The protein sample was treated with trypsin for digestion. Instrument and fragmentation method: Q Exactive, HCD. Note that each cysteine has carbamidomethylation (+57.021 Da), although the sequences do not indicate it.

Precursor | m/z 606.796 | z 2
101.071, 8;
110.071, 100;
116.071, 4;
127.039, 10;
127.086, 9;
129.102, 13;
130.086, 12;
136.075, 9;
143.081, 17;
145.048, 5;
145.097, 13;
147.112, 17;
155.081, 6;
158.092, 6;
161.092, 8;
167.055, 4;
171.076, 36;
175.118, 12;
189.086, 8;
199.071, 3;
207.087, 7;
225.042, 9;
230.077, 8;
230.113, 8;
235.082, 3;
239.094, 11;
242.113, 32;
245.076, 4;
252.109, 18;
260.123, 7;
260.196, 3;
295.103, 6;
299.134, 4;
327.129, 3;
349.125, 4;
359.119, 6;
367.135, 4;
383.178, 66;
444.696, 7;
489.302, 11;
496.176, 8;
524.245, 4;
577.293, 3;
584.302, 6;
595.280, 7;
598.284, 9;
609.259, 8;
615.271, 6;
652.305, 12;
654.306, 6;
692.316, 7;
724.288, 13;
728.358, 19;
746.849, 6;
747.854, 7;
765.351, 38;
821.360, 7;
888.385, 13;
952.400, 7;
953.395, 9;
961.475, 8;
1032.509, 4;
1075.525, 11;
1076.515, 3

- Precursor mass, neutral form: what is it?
  It is 1211.577 Da, since (m/z − 1.00728) × 2 gives that value.

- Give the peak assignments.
  147.112 (y1), 260.196 (y2), 489.302 (y4), 961.475 (y8), 1075.525 (y9), 252.109 (b2), 367.135 (b3), 496.176 (b4), 609.259 (b5), 724.288 (b6), 953.395 (b8), 129.102 (y1-H2O), 130.086 (y1-NH3), 235.082 (b2-NH3), 349.125 (b3-H2O), 598.284 (parent-NH3++), 359.119 (NDE internal), 101.071 (immonium Q), 110.071 (immonium H)

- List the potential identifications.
  1. HNDELDTQIK, 0.99

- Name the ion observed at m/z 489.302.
  m/z 489.302 is y4: the last 4 residues (TQIK), charge 1+.

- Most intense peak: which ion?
  m/z 110.071 represents immonium H, namely the immonium ion of histidine.